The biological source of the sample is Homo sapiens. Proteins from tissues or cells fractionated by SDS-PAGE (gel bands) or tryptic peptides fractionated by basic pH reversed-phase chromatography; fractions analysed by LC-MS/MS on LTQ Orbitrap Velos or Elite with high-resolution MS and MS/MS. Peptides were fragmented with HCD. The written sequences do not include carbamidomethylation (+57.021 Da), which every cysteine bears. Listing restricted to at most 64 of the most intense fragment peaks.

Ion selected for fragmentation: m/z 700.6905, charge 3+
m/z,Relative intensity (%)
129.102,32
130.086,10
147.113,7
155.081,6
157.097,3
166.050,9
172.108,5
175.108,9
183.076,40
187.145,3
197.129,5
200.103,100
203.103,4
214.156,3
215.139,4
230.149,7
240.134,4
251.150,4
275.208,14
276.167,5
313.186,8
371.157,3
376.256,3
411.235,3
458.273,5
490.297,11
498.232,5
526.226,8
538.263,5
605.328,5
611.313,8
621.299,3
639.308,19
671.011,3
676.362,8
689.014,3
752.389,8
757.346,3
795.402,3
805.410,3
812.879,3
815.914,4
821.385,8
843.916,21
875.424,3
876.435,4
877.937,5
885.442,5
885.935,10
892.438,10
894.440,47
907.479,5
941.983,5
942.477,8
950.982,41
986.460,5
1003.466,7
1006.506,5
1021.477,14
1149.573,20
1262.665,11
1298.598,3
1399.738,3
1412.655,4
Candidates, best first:
#1 AQITGTEHLKESEADNTKK [near certain]
PTMs: none | Formula: C87H146N26O34 | Monoisotopic mass: 2099.0495 Da | Mass error: +0.1 ppm | Protein: PDZ and LIM domain protein 5 (PDLIM5, Q96HC4) | Organism: Homo sapiens | Measured neutral mass: 2099.050 Da
Fragment annotation: {"y1-H2O": 129.102, "y1-NH3": 130.086, "y1": 147.113, "a2": 172.108, "b2-NH3": 183.076, "int. IT-CO": 187.145, "int. IT-H2O": 197.129, "b2": 200.103, "int. IT": 215.139, "int. TK": 230.149, "int. HL": 251.150, "y2": 275.208, "b3": 313.186, "y3": 376.256, "y4": 490.297, "y5": 605.328, "y6": 676.362, "y7": 805.410, "b8-NH3": 821.385, "y15++": 843.916, "y16-H2O++": 885.442, "y16-NH3++": 885.935, "y8": 892.438, "y16++": 894.440, "y17-H2O++": 941.983, "y17-NH3++": 942.477, "y17++": 950.982, "y9-H2O": 1003.466, "y18-NH3++": 1006.506, "y9": 1021.477, "y10": 1149.573, "y11": 1262.665}